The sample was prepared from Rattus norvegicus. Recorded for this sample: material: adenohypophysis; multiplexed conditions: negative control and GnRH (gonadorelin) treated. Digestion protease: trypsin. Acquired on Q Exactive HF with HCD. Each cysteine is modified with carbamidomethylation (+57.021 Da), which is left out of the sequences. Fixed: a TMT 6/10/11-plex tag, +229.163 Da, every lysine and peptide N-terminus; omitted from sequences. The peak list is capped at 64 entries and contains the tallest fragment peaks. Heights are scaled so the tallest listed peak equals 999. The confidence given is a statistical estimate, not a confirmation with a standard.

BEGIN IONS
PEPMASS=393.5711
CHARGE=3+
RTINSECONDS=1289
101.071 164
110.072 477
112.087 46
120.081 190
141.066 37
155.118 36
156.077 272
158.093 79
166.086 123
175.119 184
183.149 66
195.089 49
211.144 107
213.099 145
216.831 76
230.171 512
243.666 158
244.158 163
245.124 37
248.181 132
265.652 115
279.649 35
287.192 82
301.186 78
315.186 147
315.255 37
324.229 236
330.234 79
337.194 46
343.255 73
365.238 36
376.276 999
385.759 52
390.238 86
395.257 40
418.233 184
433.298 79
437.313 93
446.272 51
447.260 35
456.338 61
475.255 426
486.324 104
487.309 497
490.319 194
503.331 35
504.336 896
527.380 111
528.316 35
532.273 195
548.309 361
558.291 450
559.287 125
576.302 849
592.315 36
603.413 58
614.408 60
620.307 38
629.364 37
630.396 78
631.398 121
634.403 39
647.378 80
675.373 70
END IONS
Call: GMGTVQK
P(correct): 99%
Elemental formula: C45[13C]8H93N11[15N]2O14S
Calculated mass: 1177.6895 Da
Precursor error: +1.7 ppm
Share of listed intensity explained: 56%
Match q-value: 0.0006
Order not fixed by the main ion series: none
Peak identities: 376.276 [y1] | 504.336 [y2] | 576.302 [b4] | 230.171 [tag ion] | 487.309 [y2-NH3] | 558.291 [b4-H2O] | 475.255 [b3] | 548.309 [a4] | 418.233 [b2] | 101.071 [Q immonium] | 244.158 [y2-NH3++] | 486.324 [y2-H2O] | 390.238 [a2] | 287.192 [b1] | 647.378 [a5] | 675.373 [b5] | 447.260 [a3]